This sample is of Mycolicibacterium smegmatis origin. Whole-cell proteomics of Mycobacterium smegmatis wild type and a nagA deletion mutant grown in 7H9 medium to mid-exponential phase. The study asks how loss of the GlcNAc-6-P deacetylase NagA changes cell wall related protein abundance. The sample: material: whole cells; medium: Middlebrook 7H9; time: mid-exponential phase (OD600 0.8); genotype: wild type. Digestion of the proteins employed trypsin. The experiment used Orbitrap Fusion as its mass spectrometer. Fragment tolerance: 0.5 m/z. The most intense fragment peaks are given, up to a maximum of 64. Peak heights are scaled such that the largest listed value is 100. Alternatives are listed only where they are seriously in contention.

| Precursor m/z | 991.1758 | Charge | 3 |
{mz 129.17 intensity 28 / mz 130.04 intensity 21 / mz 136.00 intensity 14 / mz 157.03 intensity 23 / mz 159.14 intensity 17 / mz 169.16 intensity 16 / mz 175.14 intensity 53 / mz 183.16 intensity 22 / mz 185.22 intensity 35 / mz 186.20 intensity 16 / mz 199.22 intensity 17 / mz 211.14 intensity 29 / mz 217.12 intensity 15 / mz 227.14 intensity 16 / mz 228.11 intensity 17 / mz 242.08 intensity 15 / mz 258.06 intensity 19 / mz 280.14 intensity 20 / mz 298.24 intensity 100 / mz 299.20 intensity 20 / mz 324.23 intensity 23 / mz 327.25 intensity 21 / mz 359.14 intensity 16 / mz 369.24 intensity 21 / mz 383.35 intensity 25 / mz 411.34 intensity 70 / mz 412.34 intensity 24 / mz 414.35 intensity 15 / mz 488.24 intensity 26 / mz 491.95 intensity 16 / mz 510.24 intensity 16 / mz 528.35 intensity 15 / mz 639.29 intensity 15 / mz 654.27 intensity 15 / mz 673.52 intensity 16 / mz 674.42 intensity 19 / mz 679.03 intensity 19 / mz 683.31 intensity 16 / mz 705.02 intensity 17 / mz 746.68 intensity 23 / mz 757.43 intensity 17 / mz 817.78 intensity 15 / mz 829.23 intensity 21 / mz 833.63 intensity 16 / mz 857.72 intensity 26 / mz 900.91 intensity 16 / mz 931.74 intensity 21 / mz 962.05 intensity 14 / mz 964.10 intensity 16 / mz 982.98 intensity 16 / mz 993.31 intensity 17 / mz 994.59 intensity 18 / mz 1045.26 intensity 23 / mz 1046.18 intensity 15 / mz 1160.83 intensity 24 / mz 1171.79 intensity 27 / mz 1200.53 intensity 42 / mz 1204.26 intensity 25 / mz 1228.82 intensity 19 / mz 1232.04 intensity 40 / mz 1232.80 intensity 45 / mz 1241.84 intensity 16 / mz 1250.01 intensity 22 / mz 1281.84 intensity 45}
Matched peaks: y1 +R (175.14) | y4 +VVD (488.24) | y6 +GE (674.42) | y13^2 (746.68) | y16^2 +LQE (931.74) | y18^2 +LN (1045.26) | y22^2 (1232.04) | b2 +SP (185.22) | b3 +I (298.24) | b4 +L (411.34) | b5 +V (510.24) | b3-H2O (280.14) | a4 (383.35) | b4+i (412.34)
Likeliest peptide: SPILVGGQMLNLQEPSHLHVM[Oxidation]GEVVDR [good]
Modifications: oxidation on M21 | Molecular formula: C128H211N37O40S2 | Monoisotopic mass: 2970.5055 Da | Explained intensity: 33% | Species: Mycolicibacterium smegmatis